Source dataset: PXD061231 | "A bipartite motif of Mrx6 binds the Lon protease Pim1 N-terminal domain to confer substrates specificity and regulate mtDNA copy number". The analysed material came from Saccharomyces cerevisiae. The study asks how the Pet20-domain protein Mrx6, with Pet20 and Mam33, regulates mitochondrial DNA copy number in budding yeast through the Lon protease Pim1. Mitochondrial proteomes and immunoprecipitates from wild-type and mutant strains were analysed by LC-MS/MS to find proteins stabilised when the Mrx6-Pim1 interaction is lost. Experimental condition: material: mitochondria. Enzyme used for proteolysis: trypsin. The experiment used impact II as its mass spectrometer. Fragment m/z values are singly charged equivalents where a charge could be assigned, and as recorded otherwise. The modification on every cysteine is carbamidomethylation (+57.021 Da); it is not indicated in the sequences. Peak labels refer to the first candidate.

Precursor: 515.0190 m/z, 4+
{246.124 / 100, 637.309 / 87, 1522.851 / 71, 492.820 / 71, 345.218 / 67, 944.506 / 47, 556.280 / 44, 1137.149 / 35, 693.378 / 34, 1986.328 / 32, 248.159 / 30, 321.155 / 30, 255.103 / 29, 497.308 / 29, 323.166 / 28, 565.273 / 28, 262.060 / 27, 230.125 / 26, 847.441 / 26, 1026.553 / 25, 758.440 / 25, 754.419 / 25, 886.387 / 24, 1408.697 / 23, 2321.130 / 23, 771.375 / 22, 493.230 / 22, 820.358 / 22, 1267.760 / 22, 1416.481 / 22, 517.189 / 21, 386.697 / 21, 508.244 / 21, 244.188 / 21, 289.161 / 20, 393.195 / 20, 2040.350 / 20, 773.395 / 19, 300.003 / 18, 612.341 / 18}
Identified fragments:
248.159	y2
1026.553	y9
1522.851	y14
517.189	b4-H2O
246.124	a2
497.308	internal PSAKL
Sequence: CLTCPSAKLPDKINNPTK [0.90]
Mods: only the fixed ones | Calculated mass: 2056.0445 Da | Error: +1.1 ppm | Share of listed intensity explained: 21% | Bonds covered: 3 of 17 | Protein: Large ribosomal subunit protein mL44 (MRPL3, P36516) | Position in protein: 119-136 | Taxon: Saccharomyces cerevisiae | Neutral mass: 2056.047 Da